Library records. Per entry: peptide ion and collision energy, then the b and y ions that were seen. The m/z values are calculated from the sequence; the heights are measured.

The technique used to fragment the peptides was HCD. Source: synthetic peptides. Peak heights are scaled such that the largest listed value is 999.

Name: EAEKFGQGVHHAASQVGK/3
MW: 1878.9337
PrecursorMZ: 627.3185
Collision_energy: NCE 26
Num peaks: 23
147.113 187 y1
201.087 62 b2
204.134 312 y2
330.130 62 b3
399.217 562 y8++
467.746 312 y9++
518.293 62 y5
542.265 312 b10++
545.791 62 y11++
589.330 187 y6
605.293 187 b5
610.794 250 b11++
638.331 687 y13++
646.313 125 b12++
660.367 375 y7
711.865 999 y14++
775.913 437 y15++
789.376 250 b15++
790.373 312 b7
797.426 250 y8
838.911 312 b16++
840.434 250 y16++
867.421 187 b17++

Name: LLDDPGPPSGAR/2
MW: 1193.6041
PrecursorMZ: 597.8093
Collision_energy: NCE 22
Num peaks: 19
175.119 20 y1
227.175 390 b2
303.178 20 y3
342.202 150 b3
369.698 210 y8++
427.212 80 y9++
457.229 699 b4
484.725 60 y10++
487.262 30 y5
541.267 90 y11++
554.282 50 b5
584.315 190 y6
611.304 120 b6
641.337 130 y7
738.389 999 y8
853.416 140 y9
968.443 490 y10
1020.500 20 b11
1081.527 20 y11

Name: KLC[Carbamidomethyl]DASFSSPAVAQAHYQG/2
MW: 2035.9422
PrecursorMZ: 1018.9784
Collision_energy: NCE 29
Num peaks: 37
204.098 50 y2
242.186 100 b2
367.161 190 y3
402.217 180 b3
504.220 999 y4
517.244 460 b4
547.253 40 b10++
575.257 480 y5
582.771 90 b11++
588.281 350 b5
632.306 140 b12++
667.824 80 b13++
675.313 310 b6
703.316 270 y6
731.853 80 b14++
767.372 190 b15++
774.353 699 y7
822.381 390 b7
835.901 929 b16++
873.421 210 y8
898.389 50 y17++
909.413 260 b8
917.433 759 b17++
944.458 180 y9
981.462 480 b18++
996.445 549 b9
1041.511 899 y10
1128.543 390 y11
1164.535 200 b11
1215.575 400 y12
1263.604 240 b12
1334.641 90 b13
1362.644 160 y13
1449.676 120 y14
1462.699 50 b14
1520.713 80 y15
1533.737 90 b15

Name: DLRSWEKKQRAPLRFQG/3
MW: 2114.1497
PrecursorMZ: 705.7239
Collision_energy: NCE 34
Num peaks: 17
204.098 100 y2
229.118 200 b2
385.219 300 b3
472.775 100 y8++
586.315 100 b9++
600.852 200 y10++
658.331 100 b5
664.365 200 b10++
664.899 999 y11++
717.404 599 y6
729.420 200 y12++
787.373 400 b6
788.441 599 y7
804.952 100 b13++
822.460 300 y13++
865.976 700 y14++
915.468 200 b7

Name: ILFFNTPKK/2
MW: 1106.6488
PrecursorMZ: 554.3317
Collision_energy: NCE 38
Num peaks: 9
147.113 180 y1
227.175 330 b2
275.208 140 y2
372.261 999 y3
473.308 180 y4
587.351 210 y5
734.420 470 y6
881.488 819 y7
994.572 250 y8

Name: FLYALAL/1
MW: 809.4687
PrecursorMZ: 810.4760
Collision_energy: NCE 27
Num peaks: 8
203.139 110 y2
261.160 509 b2
316.223 50 y3
424.223 749 b3
495.260 999 b4
550.324 60 y5
608.344 310 b5
679.381 230 b6

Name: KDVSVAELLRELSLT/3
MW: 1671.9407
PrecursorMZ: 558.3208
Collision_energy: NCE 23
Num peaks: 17
120.066 549 y1
233.150 120 y2
320.182 80 y3
365.193 10 b7++
421.735 20 b8++
529.298 30 b5
537.314 20 y9++
556.327 30 b10++
600.335 20 b6
620.848 110 b11++
677.390 579 b12++
718.409 40 y6
720.906 929 b13++
729.378 60 b7
777.448 999 b14++
831.493 40 y7
842.462 20 b8

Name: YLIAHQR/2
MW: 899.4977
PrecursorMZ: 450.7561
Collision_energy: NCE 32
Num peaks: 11
175.119 90 y1
256.140 90 y4++
277.155 340 b2
303.178 80 y2
312.682 170 y5++
369.224 90 y6++
390.239 20 b3
440.236 230 y3
511.274 749 y4
624.358 999 y5
737.442 150 y6

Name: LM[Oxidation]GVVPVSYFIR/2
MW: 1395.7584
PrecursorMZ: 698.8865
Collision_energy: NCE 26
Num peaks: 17
175.119 20 y1
261.127 260 b2
318.148 90 b3
417.217 340 b4
435.271 20 y3
441.248 40 y7++
490.782 10 y8++
516.285 270 b5
598.335 20 y4
642.344 50 y11++
685.367 50 y5
712.406 20 b7
784.435 20 y6
881.488 999 y7
980.556 370 y8
1079.625 30 y9
1136.646 330 y10

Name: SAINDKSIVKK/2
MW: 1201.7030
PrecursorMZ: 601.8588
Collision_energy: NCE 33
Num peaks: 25
147.113 769 y1
159.076 470 b2
272.160 250 b3
275.208 679 y2
351.747 20 y6++
374.276 250 y3
386.203 70 b4
409.261 40 y7++
415.224 90 b8++
466.282 440 y8++
487.360 110 y4
501.230 170 b5
522.824 729 y9++
528.806 30 b10++
558.343 220 y10++
574.392 340 y5
629.325 160 b6
702.487 390 y6
716.357 290 b7
817.514 380 y7
829.441 240 b8
928.510 270 b9
931.557 999 y8
1044.641 220 y9
1056.605 70 b10

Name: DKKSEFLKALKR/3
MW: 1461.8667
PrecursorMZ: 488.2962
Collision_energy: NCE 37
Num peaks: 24
175.119 500 y1
208.653 10 y3++
244.129 90 b2
244.171 70 y4++
303.214 120 y2
308.219 130 y5++
364.761 50 y6++
368.187 20 b6++
372.224 30 b3
416.298 280 y3
438.295 130 y7++
487.335 999 y4
488.777 20 b8++
502.816 60 y8++
546.332 370 y9++
588.299 40 b5
610.380 450 y10++
615.430 619 y5
728.514 160 y6
735.367 60 b6
848.451 50 b7
875.583 100 y7
1004.625 60 y8
1091.657 110 y9

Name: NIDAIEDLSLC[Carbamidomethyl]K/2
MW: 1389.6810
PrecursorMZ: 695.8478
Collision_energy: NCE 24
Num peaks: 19
147.113 30 y1
228.134 350 b2
307.143 80 y2
343.161 160 b3
414.198 240 b4
420.228 30 y3
489.252 10 y8++
507.260 110 y4
527.282 70 b5
620.344 50 y5
638.826 30 y11++
656.325 20 b6
735.371 130 y6
771.352 20 b7
864.413 420 y7
884.436 20 b8
977.497 270 y8
1048.534 200 y9
1163.561 999 y10

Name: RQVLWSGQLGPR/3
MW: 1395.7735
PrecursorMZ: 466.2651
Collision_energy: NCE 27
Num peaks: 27
175.119 60 y1
192.621 10 b3++
221.642 30 y4++
249.163 30 b4++
272.172 110 y2
285.167 60 b2
285.672 20 y5++
314.182 10 y6++
329.193 799 y3
342.203 110 b5++
357.698 20 y7++
384.235 390 b3
385.719 40 b6++
414.230 10 b7++
442.277 639 y4
450.738 20 y8++
478.259 20 b8++
497.319 999 b4
534.801 30 b9++
570.336 210 y5
627.357 509 y6
683.399 440 b5
714.389 619 y7
770.431 170 b6
827.452 110 b7
900.469 180 y8
955.511 190 b8